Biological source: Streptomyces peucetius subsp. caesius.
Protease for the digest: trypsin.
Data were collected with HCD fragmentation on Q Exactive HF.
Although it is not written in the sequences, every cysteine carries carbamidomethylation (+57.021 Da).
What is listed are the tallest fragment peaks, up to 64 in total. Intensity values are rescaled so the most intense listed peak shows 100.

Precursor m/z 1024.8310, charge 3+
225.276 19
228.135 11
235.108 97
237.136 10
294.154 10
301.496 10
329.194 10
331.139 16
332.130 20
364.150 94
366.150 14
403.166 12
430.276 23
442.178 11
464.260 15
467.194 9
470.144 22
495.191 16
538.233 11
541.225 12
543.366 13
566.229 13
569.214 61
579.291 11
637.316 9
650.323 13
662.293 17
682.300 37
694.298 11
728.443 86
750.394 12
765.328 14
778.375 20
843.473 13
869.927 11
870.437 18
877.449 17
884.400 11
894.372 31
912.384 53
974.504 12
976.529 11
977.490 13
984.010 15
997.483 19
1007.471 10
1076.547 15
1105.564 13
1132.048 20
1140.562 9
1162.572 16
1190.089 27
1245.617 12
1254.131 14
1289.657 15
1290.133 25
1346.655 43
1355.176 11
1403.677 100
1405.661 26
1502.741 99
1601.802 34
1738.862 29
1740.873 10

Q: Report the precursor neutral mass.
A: With 1.00728 as the proton mass, (m/z − 1.00728) × 3 = 3071.471 Da.

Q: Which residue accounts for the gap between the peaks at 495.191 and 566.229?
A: The difference is 71.038, which corresponds to alanine (A), residue mass 71.037.

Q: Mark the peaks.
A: 430.276 [y4], 543.366 [y5 +I], 728.443 [y7 +GQ], 843.473 [y8 +D], 974.504 [y9 +M], 1105.564 [y10 +M], 1162.572 [y11 +G], 1346.655 [y13 +PS], 1403.677 [y14 +G], 1502.741 [y15 +V], 1601.802 [y16 +V], 1738.862 [y17 +H], 869.927 [y17^2], 1076.547 [y22^2], 1140.562 [y23^2 +Q], 1190.089 [y24^2 +V], 1254.131 [y25^2 +Q], 1289.657 [y26^2 +A], 1355.176 [y27^2 +M], 235.108 [b2 +YA], 364.150 [b3 +E], 495.191 [b4 +M], 566.229 [b5 +A], 694.298 [b6 +Q], 1132.048 [y23-17^2], 1245.617 [y25-17^2], 467.194 [a4], 538.233 [a5], 228.135 [int(QV)], 237.136 [int(VH)], 294.154 [int(GVH)], 332.130 [int(AEM)], 403.166 [int(AEMA)]

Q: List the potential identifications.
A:
  YAEMAQVQADAGVHVVGPSGMMDGQIGVVR 0.99

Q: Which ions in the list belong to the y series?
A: y4, y5, y7, y8, y9, y10, y11, y13, y14, y15, y16, y17, y22, y23, y24, y25, y26 and y27.

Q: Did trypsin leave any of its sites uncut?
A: There are none.

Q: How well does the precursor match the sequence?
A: Calculated m/z 1024.8282 implies an error of +2.8 ppm.

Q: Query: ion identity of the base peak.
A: The signal at m/z 1403.677 is annotated y14: the last 14 residues (GPSGMMDGQIGVVR), charge 1+.